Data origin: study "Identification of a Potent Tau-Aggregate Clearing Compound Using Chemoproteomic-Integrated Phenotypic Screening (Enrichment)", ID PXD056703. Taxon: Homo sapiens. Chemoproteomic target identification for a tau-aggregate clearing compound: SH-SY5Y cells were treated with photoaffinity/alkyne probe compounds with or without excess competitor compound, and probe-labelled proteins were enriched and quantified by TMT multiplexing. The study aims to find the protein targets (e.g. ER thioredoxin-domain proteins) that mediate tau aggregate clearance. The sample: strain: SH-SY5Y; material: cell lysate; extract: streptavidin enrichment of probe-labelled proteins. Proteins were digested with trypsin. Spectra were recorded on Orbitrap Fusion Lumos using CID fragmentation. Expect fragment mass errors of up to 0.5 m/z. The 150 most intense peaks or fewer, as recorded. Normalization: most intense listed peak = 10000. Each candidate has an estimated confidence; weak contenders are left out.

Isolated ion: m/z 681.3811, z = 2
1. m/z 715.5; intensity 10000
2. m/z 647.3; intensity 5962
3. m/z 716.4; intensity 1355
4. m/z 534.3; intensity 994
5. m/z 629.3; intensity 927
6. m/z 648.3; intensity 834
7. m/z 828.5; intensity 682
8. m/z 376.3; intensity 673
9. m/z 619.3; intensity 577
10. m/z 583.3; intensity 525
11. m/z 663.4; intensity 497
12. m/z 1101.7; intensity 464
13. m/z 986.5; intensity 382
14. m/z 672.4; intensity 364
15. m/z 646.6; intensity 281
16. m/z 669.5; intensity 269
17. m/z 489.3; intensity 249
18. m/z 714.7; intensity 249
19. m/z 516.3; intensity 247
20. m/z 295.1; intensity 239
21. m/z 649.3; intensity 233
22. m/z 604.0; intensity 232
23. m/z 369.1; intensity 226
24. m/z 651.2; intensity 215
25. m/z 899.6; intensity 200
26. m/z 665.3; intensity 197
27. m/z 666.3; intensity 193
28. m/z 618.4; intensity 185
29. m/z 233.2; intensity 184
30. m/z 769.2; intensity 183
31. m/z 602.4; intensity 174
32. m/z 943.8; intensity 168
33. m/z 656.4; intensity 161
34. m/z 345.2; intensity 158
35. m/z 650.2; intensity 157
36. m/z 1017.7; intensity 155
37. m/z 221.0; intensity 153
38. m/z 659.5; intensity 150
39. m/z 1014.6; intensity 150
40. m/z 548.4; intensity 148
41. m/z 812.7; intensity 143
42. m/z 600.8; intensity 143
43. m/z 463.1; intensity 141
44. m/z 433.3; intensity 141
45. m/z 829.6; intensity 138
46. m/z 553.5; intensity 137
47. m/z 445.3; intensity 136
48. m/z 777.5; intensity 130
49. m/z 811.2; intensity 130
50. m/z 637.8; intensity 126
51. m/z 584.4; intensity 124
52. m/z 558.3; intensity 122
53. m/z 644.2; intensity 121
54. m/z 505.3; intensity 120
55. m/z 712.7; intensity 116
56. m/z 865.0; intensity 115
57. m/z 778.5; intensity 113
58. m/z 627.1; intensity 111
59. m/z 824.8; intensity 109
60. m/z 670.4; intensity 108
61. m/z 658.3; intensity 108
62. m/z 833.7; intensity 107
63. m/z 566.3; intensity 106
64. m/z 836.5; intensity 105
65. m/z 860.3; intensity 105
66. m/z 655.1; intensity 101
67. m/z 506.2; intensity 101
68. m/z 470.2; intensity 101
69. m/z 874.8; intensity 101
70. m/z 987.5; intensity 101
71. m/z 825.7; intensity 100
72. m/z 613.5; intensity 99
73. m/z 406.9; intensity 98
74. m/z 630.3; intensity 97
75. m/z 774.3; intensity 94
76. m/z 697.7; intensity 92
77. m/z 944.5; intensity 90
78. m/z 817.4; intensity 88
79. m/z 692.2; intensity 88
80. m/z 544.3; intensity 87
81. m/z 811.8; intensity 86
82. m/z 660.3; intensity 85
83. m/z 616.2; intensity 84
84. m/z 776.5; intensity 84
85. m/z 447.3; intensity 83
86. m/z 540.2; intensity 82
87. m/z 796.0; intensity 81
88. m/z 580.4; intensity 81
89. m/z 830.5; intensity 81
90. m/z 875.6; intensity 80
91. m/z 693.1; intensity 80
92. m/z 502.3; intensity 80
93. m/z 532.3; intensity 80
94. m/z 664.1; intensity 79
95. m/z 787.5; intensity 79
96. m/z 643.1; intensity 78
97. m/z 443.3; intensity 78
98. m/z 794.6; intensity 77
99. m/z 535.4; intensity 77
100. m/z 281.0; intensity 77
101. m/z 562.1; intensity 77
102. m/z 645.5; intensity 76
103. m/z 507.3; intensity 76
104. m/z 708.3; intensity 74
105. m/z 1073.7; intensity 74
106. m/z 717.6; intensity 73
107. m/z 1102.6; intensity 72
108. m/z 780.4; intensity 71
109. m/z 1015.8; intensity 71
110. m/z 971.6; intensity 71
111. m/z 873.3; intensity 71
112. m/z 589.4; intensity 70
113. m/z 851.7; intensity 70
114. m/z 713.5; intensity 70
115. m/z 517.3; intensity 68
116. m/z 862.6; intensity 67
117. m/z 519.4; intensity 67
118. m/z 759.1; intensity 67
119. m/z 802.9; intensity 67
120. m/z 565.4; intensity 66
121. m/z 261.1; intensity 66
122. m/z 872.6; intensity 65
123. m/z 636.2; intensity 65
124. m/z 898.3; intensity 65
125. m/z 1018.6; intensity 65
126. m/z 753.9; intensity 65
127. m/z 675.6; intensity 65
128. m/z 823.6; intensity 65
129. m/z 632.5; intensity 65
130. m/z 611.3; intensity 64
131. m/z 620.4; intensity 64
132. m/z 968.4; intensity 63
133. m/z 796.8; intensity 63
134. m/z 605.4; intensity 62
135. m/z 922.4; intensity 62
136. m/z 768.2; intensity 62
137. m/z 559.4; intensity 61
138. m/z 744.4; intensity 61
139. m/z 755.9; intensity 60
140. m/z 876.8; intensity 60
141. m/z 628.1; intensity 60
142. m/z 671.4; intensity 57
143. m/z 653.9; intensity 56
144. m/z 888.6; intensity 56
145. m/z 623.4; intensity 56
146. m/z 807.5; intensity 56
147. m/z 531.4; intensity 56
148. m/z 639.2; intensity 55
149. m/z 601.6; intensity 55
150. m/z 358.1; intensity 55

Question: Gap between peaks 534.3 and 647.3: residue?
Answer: Taking the difference yields 113.0, in agreement with leucine or isoleucine (L/I), residue mass 113.1.

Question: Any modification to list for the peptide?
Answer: Yes. The peptide carries the following: oxidation on M1 and a TMT 6/10/11-plex tag on K10.

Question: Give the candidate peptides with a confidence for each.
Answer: M(ox)ISDAIPELK(tmt)
Confidence: firm

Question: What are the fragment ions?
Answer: 376.3 (y1) | 489.3 (y2) | 516.3 (b5-H2O) | 517.3 (b5-H2O+i) | 534.3 (b5) | 535.4 (b5+i) | 619.3 (a6) | 629.3 (b6-H2O) | 630.3 (b6-H2O+i) | 647.3 (b6) | 648.3 (b6+i) | 672.4 (precursor-H2O^2) | 715.5 (y4) | 716.4 (y4+i) | 828.5 (y5) | 829.6 (y5+i) | 899.6 (y6) | 986.5 (b9) | 987.5 (b9+i) | 1101.7 (y8) | 1102.6 (y8+i)

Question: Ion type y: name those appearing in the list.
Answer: y1, y2, y4, y5, y6 and y8.